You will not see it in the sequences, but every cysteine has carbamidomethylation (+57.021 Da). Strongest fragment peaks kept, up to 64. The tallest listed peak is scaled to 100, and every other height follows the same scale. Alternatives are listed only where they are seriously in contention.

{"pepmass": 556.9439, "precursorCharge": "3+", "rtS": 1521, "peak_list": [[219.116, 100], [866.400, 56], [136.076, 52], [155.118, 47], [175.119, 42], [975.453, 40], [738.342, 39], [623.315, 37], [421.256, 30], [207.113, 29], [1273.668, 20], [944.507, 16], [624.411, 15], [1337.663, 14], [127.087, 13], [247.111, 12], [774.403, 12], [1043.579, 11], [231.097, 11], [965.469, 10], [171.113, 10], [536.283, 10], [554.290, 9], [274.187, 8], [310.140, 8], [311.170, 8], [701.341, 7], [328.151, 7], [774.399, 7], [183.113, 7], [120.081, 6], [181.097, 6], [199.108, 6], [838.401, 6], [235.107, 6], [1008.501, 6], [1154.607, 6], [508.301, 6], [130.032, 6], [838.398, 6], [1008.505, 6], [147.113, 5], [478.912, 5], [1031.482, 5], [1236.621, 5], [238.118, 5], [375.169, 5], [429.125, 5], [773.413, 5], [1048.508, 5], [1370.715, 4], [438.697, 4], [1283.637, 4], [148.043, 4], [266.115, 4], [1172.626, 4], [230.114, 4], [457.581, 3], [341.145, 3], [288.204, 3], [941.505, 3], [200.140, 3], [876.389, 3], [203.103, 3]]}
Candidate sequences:
- YAPTEVGLHEM(+15.99)HIR - very high
Modified residues: oxidation on M11
Precursor error: +0.5 ppm
Intensity explained: 31%
Bond coverage: 9 of 13
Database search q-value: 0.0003
Source protein: Filamin B (FLNB, A0A8C0PEU4)
Observed mass: 1667.810 Da
Residues the ladder does not order: Y1-A2, G7-L8, E10-H12
Fragment annotation:
136.076: immonium Y
175.119: y1+
207.113: a2+
1273.668: y11-CH4SO+
944.507: y8-CH4SO+
1337.663: y11+
1043.579: y9-CH4SO+
554.290: y9++
310.140: int PTE-H2O
701.341: y5+
328.151: int PTE
774.399: y6-CH4SO+
235.107: b2+
508.301: y4-CH4SO+
838.398: y6+
1008.505: y8+
478.912: y12+++
1236.621: y10+
1370.715: y12-CH4SO+
288.204: y2+
Another precursor seems to contribute: M(+15.99)VQDSDFVR (2+, m/z 556.76): b2+ 247.111, y2+ 274.187, b3+ 375.169, y3+ 421.256, y4+ 536.283, y5+ 623.315, y6+ 738.342, y7+ 866.400, y8+ 965.469

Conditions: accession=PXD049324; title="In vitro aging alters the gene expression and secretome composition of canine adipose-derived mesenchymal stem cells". Organism(s): Canis lupus familiaris. Recorded for this sample: strain: adipose-derived mesenchymal stem cells; material: secretome (conditioned culture medium); health: healthy donor; medium: serum-free DMEM low glucose, 48 h; extract: TCA/deoxycholate protein precipitation, trypsin digest. The digestion used trypsin. Data were collected on Q Exactive Plus.